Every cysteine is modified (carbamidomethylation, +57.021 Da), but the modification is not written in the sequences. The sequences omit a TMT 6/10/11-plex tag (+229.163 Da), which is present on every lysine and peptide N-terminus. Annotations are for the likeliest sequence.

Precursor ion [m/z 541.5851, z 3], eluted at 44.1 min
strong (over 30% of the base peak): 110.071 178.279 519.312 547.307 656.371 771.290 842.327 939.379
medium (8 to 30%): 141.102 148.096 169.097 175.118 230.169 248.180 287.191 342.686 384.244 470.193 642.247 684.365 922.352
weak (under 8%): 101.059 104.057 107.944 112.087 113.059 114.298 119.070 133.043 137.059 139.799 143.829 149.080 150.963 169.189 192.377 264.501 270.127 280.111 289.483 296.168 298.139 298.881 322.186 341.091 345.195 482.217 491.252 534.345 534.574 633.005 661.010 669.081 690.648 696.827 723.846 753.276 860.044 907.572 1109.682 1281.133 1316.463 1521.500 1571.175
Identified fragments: y1+ +R (175.118); y2+ +F (322.186); y3+ +C (482.217); y4+ +C (642.247); y5+ +E (771.290); y6+ +A (842.327); y7+ +P (939.379); y7++ (470.193); b1+ +G (287.191); b2+ +P (384.244); b3+ +Y (547.307); b4+ +H (684.365); b4++ (342.686); b7++ +PAE (491.252); y5-H2O+ (753.276); y7-NH3+ (922.352); a3+ (519.312); a4+ (656.371); internal-PA-CO (141.102); internal-PA (169.097); internal-PAE (298.139); immonium H (110.071); immonium R-NH3 (112.087); immonium C(cam) (133.043); whole tag (230.169)
Likeliest peptide: GPYHPAECCFR (confident)
Mods: only the fixed ones | Calculated mass: 1621.7333 Da | Error: +0.1 ppm | Share of listed intensity explained: 74% | Bond coverage: 10 of 10 | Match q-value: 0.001 | Precursor neutral mass: 1621.733 Da

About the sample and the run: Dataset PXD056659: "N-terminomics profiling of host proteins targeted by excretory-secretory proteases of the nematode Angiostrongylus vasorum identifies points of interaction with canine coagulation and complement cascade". Species in the dataset: Canis lupus familiaris and Angiostrongylus vasorum. Conditions of this sample: material: plasma (citrate); health: healthy; tmt channels: Angiostrongylus vasorum ESP-treated and PBS control, 5 dogs each; extract: post-polymer N-terminal peptides (TAILS). The digest was prepared with trypsin. Fragmentation by HCD; spectra measured on Orbitrap Fusion Lumos.